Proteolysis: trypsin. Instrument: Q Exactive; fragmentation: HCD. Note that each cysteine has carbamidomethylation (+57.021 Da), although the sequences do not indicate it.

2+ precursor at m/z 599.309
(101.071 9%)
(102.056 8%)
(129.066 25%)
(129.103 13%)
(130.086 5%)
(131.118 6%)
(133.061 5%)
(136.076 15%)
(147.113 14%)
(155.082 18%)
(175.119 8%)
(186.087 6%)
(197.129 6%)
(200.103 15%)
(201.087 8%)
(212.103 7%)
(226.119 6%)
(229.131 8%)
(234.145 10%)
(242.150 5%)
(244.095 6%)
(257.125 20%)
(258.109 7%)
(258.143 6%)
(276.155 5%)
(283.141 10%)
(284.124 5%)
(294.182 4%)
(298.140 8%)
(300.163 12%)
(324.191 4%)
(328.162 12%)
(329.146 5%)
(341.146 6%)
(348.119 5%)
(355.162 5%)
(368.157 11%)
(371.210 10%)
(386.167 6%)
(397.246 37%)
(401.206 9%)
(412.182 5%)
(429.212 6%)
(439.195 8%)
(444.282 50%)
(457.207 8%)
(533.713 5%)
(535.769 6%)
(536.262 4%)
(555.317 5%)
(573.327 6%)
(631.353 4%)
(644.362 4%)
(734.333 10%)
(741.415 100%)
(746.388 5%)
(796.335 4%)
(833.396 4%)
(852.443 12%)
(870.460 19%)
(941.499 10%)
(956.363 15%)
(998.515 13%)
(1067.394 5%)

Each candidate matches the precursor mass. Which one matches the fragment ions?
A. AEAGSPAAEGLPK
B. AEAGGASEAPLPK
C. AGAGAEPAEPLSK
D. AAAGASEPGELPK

Option C: AGAGAEPAEPLSK.

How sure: very high, 99%
Ions assigned:
101.071,a2+
102.056,imm. E
129.066,b2+
129.103,y1-H2O+
130.086,y1-NH3+
147.113,y1+
186.087,int GAG
200.103,b3+
201.087,int AE
229.131,a4+
234.145,y2+
257.125,b4+
258.109,int GAE
298.140,int AEP
328.162,b5+
329.146,int AGAE
355.162,int GAEP
371.210,y7++
429.212,a6+
439.195,b6-H2O+
444.282,y4+
457.207,b6+
555.317,y5-H2O+
573.327,y5+
644.362,y6+
741.415,y7+
852.443,y8-H2O+
870.460,y8+
941.499,y9+
998.515,y10+